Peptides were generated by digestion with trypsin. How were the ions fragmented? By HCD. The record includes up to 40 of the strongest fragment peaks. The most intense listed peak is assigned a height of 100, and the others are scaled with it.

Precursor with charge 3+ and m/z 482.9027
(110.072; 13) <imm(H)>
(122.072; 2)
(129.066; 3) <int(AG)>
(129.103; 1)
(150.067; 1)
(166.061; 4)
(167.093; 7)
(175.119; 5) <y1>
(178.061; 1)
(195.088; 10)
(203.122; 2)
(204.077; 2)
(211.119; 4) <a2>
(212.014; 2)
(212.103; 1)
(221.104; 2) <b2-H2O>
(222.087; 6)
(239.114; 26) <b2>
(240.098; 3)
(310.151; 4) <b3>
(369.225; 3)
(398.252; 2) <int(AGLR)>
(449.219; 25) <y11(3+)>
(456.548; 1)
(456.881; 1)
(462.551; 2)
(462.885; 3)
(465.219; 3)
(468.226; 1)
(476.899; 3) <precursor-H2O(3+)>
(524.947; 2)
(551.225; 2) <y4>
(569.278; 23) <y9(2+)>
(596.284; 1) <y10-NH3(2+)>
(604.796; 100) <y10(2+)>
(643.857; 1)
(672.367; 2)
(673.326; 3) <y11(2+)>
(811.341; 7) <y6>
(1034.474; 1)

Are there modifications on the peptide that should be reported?
Yes, specifically carbamidomethylation on C10.

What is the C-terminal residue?
Arginine, i.e. R.

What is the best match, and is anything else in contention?
THAGLRPYSC(cam)ER
Posterior probability: 0.99